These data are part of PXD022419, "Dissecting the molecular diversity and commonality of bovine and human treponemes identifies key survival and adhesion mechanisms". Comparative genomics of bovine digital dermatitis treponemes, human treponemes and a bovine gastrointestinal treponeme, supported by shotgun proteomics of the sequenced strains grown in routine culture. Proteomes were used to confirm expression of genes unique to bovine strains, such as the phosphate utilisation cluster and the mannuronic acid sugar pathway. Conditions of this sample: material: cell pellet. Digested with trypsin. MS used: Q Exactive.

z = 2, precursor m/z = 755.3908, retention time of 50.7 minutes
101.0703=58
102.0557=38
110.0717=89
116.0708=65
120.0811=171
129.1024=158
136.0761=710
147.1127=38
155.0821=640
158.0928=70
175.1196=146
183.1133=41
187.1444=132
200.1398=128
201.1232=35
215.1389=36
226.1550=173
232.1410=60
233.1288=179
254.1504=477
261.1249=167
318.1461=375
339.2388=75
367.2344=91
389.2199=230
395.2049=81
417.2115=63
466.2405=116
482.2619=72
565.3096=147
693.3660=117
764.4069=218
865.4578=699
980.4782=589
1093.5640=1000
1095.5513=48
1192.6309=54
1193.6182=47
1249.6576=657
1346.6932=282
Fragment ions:
* 175.1196 = y1+ +R
* 232.1410 = y2+ +G
* 395.2049 = y3+ +Y
* 466.2405 = y4+ +A
* 565.3096 = y5+ +V
* 693.3660 = y6+ +Q
* 764.4069 = y7+ +A
* 865.4578 = y8+ +T
* 980.4782 = y9+ +D
* 1093.5640 = y10+ +L
* 1192.6309 = y11+ +V
* 1249.6576 = y12+ +G
* 1346.6932 = y13+ +P
* 261.1249 = b2+ +YP
* 318.1461 = b3+ +G
* 417.2115 = b4+ +V
* 158.0928 = y1-NH3+
* 233.1288 = a2+
* 389.2199 = a4+
* 155.0821 = internal PG
* 254.1504 = internal PGV
* 367.2344 = internal PGVL
* 482.2619 = internal PGVLD
* 101.0703 = imm(Q)
* 136.0761 = imm(Y)
Peptide: YPGVLDTAQVAYGR
Estimated confidence: 99%
Formula: C68H104N18O21 | Mass error: +3.1 ppm | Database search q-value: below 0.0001 | Protein: V-type ATP synthase alpha chain (atpA, A0A0B7GVM1) | Order not fixed by the main ion series: none